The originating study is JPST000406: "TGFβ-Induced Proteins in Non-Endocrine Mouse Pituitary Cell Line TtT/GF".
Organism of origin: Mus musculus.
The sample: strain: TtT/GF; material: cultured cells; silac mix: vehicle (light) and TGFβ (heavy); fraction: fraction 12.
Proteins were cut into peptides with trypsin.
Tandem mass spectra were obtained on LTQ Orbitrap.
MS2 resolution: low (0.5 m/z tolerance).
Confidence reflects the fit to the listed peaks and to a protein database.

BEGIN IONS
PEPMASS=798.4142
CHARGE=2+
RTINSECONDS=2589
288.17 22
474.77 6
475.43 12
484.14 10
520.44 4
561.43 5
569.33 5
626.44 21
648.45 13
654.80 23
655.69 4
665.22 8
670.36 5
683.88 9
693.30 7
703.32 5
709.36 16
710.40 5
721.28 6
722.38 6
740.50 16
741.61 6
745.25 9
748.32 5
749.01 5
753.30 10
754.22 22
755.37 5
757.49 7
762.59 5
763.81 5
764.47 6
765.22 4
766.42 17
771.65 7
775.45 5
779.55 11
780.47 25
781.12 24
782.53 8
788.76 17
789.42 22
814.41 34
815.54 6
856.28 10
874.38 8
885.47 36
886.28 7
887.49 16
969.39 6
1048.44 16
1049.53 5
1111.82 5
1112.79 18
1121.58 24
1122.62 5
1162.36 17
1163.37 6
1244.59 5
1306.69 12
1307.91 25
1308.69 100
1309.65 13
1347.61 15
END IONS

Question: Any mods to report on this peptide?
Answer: Yes. To be listed: a heavy SILAC label on K3 and oxidation on M9.

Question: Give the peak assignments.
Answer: {"288.17": "y3", "709.36": "y7", "1121.58": "y11", "1347.61": "y13", "475.43": "b5", "740.50": "b8", "887.49": "b9", "1308.69": "b13", "789.42": "parent-H2O^2+", "710.40": "y7 M+1", "741.61": "b8 M+1", "1122.62": "y11 M+1", "1309.65": "b13 M+1"}

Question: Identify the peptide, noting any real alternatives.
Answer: GGK(+6.02)PEPPAM(+15.99)PQPVPTA
Confidence: 99%

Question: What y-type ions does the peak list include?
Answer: y3, y7, y11 and y13.